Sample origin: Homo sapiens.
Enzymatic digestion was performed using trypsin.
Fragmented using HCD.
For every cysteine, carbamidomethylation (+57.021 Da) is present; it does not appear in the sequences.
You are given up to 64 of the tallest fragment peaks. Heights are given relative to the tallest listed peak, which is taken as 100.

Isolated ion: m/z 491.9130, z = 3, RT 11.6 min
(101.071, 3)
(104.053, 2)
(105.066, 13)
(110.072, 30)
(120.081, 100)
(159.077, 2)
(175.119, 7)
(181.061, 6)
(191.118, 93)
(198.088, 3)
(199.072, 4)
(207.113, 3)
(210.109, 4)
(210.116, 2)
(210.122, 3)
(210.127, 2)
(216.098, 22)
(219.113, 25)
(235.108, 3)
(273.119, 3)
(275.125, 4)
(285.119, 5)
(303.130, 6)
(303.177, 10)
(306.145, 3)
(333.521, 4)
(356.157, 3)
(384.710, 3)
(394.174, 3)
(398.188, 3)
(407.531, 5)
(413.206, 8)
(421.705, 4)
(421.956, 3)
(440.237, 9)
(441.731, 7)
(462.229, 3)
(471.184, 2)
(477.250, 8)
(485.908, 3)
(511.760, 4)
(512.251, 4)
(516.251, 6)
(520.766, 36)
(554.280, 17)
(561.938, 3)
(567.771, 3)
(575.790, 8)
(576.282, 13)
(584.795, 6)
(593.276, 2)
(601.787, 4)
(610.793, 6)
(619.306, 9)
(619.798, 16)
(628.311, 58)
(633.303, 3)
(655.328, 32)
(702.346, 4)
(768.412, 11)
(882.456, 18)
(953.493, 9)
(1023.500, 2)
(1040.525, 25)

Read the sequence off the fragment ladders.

The neutral mass is 1472.717 Da for the 3+ precursor at m/z 491.9130.

y series | from C-terminus | start H2O + H+ (19.018):
y1 175.119: +156.101 = R
y2 303.177: +128.058 = Q
y3 440.237: +137.060 = H
y4 554.280: +114.043 = N
y5 655.328: +101.048 = T
y6 768.412: +113.084 = L/I
y7 882.456: +114.044 = N
y8 953.493: +71.037 = A
y9 1040.525: +87.032 = S
Delta (MH+ - last y): 433.20 = a stretch of undetermined residues

b series, N-terminal residue first, counted from a proton (1.007):
b2 219.113: +218.106 = a mass that would fit A + F
b3 306.145: +87.032 = S

Between the cleavages of b 306.145 and y 1040.525, by the precursor mass: 128.06 = Q

Partial sequence: [218.106]SQSANLTNHQR. Mass does not tell L from I, so L stands for either.

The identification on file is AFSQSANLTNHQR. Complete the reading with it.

AF accounts for the 218.106 gap (calc. 218.106).
Total: 1472.712 Da calculated, 1472.717 Da from the precursor.

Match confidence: very strong
Peaks accounted for:
* 101.071 = immonium Q
* 110.072 = immonium H
* 120.081 = immonium F
* 159.077 = int SA
* 175.119 = y1+
* 191.118 = a2+
* 198.088 = int SQ-H2O
* 207.113 = int FS-CO
* 216.098 = int SQ
* 219.113 = b2+
* 235.108 = int FS
* 273.119 = int SAN
* 285.119 = int SQS-H2O
* 303.130 = int SQS
* 303.177 = y2+
* 306.145 = b3+
* 384.710 = y6++
* 440.237 = y3+
* 441.731 = y7++
* 477.250 = y8++
* 485.908 = precursor-H2O+++
* 511.760 = y9-H2O++
* 512.251 = y9-NH3++
* 520.766 = y9++
* 554.280 = y4+
* 575.790 = y10-H2O++
* 576.282 = y10-NH3++
* 584.795 = y10++
* 619.306 = y11-H2O++
* 619.798 = y11-NH3++
* 628.311 = y11++
* 655.328 = y5+
* 768.412 = y6+
* 882.456 = y7+
* 953.493 = y8+
* 1023.500 = y9-NH3+
* 1040.525 = y9+